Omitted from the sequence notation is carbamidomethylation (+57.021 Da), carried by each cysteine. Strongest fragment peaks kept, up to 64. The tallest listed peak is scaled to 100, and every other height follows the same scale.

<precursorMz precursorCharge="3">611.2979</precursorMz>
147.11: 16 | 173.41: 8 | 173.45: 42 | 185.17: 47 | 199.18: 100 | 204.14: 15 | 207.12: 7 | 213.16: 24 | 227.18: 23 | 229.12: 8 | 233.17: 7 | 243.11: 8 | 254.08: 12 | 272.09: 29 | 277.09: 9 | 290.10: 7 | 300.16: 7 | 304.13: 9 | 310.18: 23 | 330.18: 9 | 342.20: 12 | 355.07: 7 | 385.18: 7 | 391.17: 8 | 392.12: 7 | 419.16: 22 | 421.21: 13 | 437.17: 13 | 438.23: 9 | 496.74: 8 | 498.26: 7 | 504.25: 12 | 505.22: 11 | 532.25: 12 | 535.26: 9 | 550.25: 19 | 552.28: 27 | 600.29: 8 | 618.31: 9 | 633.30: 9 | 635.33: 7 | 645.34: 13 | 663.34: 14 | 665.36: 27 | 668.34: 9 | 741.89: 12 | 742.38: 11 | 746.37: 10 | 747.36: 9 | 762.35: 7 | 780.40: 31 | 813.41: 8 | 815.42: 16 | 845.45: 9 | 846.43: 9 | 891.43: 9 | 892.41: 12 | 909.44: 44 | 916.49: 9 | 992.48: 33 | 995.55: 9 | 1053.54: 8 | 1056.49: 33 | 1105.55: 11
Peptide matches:
1. LIDSSFIM(ox)EDLNQYK, 99%
Modified residues: oxidation on M8 | Chemical formula: C81H126N18O28S | Calculated mass: 1830.8710 Da | Precursor error: +0.5 ppm | Share of listed intensity explained: 46% | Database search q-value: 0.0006 | Protein: FAD dependent oxidoreductase (fixC, D5REM2) | Order not shown by the fragments: S4-F6
Interpreted peaks:
147.11: 16 = y1 | 173.41: 8 = none | 173.45: 42 = none | 185.17: 47 = none | 199.18: 100 = a2 | 204.14: 15 = none | 207.12: 7 = none | 213.16: 24 = none | 227.18: 23 = b2 | 229.12: 8 = int(ID) | 233.17: 7 = none | 243.11: 8 = int(NQ) | 254.08: 12 = none | 272.09: 29 = none | 277.09: 9 = int(M(ox)E) | 290.10: 7 = none | 300.16: 7 = none | 304.13: 9 = none | 310.18: 23 = y2 | 330.18: 9 = none | 342.20: 12 = b3 | 355.07: 7 = none | 385.18: 7 = none | 391.17: 8 = none | 392.12: 7 = int(M(ox)ED) | 419.16: 22 = none | 421.21: 13 = y3-NH3 | 437.17: 13 = none | 438.23: 9 = y3 | 496.74: 8 = none | 498.26: 7 = b5-H2O | 504.25: 12 = none | 505.22: 11 = none | 532.25: 12 = none | 535.26: 9 = y4-NH3 | 550.25: 19 = none | 552.28: 27 = y4 | 600.29: 8 = none | 618.31: 9 = none | 633.30: 9 = none | 635.33: 7 = none | 645.34: 13 = b6-H2O | 663.34: 14 = b6 | 665.36: 27 = y5 | 668.34: 9 = none | 741.89: 12 = none | 742.38: 11 = none | 746.37: 10 = none | 747.36: 9 = none | 762.35: 7 = none | 780.40: 31 = y6 | 813.41: 8 = none | 815.42: 16 = none | 845.45: 9 = none | 846.43: 9 = none | 891.43: 9 = y7-H2O | 892.41: 12 = y7-NH3 | 909.44: 44 = y7 | 916.49: 9 = none | 992.48: 33 = none | 995.55: 9 = none | 1053.54: 8 = none | 1056.49: 33 = y8 | 1105.55: 11 = y9-CH4SO

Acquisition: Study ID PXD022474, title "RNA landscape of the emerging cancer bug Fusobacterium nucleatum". Sample: Fusobacterium nucleatum subsp. nucleatum ATCC 23726. The study maps the RNA landscape of Fusobacterium nucleatum and tests the regulatory sRNA FoxI by proteomics. Total protein or outer membrane fractions were analysed from bacteria carrying an empty vector, a FoxI overexpression plasmid, or a plasmid expressing the mutant FoxI-3C, with a gel region of interest analysed. The protease used was trypsin. Instrument and fragmentation method: Orbitrap Fusion, HCD.